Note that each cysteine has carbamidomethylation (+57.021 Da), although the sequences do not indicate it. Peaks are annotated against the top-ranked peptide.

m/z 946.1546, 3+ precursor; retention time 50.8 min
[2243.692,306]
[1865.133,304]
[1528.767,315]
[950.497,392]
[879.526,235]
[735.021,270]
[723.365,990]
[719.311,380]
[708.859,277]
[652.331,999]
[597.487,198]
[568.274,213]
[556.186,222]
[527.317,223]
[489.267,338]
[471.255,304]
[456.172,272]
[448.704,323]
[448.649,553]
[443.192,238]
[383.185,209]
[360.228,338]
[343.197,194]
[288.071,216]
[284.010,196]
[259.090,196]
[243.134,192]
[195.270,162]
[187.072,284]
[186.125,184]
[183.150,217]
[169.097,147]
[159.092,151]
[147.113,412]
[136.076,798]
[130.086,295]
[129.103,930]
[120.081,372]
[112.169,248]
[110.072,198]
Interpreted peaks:
m/z 147.113: y(1) +K
m/z 360.228: y(3) +NV
m/z 489.267: y(4) +E
m/z 652.331: y(5) +Y
m/z 723.365: y(6) +A
m/z 950.497: y(8) +NL
m/z 527.317: b(5)
m/z 129.103: y(1)-H2O
m/z 130.086: y(1)-NH3
m/z 343.197: y(3)-NH3
m/z 471.255: y(4)-H2O
m/z 187.072: int(DA)
m/z 243.134: int(IE)
m/z 120.081: imm F
m/z 136.076: imm Y
Interpretation: KVAEVLFDAADANAIEEVNLAYENVK at M+1 (85%)
Chemical formula: C126H199N31O43
Monoisotopic mass: 2834.4338 Da
Bonds covered: 7 of 25
Source protein: Cytoplasmic dynein 1 heavy chain 1 (DYNC1H1, Q14204)
Residues: 506-531
Taxon: Homo sapiens

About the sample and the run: The sample was taken from Homo sapiens. How were the ions fragmented? By HCD.